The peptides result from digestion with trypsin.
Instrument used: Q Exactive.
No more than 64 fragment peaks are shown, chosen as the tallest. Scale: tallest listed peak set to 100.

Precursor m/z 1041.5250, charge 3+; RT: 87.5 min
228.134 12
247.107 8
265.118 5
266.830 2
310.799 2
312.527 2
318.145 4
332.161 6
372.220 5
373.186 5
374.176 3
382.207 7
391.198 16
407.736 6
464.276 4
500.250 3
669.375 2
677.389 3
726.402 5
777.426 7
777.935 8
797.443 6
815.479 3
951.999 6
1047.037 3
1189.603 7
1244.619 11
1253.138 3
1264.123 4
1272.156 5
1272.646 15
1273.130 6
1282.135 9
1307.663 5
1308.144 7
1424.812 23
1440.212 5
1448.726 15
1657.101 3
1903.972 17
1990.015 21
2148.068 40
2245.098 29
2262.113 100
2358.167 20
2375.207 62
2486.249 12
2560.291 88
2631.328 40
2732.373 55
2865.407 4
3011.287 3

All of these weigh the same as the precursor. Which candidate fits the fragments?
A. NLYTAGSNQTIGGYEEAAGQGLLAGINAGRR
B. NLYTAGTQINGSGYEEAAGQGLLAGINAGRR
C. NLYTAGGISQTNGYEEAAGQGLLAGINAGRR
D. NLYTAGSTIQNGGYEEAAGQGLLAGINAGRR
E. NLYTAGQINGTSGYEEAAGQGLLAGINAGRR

The answer is E. Counting the matched b and y ions gives 12 for A, 13 for B, 12 for C, 12 for D and 16 for E.

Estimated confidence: 99%
Fragment ions: {"228.134": "b2", "247.107": "internal YT-H2O", "265.118": "internal YT", "372.220": "y7++", "373.186": "b3-H2O", "374.176": "b3-NH3", "391.198": "b3", "407.736": "y8++", "464.276": "y9++", "669.375": "y6-NH3", "677.389": "y14++", "726.402": "y7-NH3", "777.426": "y16++", "777.935": "y16++ iso1", "797.443": "y8-NH3", "951.999": "y19++", "1307.663": "y27-NH3++", "1424.812": "y15", "1990.015": "y20", "2148.068": "y22", "2245.098": "y23-NH3", "2262.113": "y23", "2358.167": "y24-NH3", "2375.207": "y24", "2486.249": "y25-NH3", "2560.291": "y26", "2631.328": "y27", "2732.373": "y28"}